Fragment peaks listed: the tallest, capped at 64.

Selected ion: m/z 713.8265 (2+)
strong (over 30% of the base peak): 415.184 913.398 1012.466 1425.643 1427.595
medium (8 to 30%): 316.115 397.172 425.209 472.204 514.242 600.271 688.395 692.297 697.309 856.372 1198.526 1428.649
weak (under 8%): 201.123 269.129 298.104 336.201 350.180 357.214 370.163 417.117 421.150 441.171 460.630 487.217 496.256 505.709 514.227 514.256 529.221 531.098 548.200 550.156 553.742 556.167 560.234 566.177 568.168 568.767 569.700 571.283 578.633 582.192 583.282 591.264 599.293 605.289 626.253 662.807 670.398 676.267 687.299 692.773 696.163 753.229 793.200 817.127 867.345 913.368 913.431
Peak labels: y3 +SYR at 425.209; y5 +GT at 583.282; y8 +GSE at 856.372; y9 +G at 913.398; y10 +V at 1012.466; y12 +GQ[+0.9840] at 1198.526; b4 at 415.184; b5 +V at 514.256; b6 +G at 571.283; y12-NH3++ at 591.264; b4-H2O at 397.172; b8-H2O at 697.309; a2 at 201.123; internal EGQ[+0.9840]-H2O at 298.104; internal EGQ[+0.9840] at 316.115
Proposed sequence: VEGQ[+0.9840]VGGSEGTSYR (85%)
Share of listed intensity explained: 37% | Backbone bonds with an ion: 6 of 13 | Stretches of unproven order: V1-E2, G3-Q4, G7-E9, G10-T11, S12-R14

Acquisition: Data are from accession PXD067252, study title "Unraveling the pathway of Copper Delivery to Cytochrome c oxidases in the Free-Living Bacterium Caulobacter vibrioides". The sample under study is from Caulobacter vibrioides NA1000. The study examines how Caulobacter vibrioides delivers copper to its aa3-type and cbb3-type cytochrome c oxidases, including the roles of the FixI ATPase, the PccA chaperone, CtaG and the outer membrane receptor TccA. Label-free proteomics compared whole-cell proteomes of wild type and Cu-trafficking or oxidase mutants, and of cells grown aerobically or microaerobically in PYE medium. Experimental condition: strain: NA1000; material: whole cells. Digestion: trypsin. MS/MS acquired on timsTOF Pro.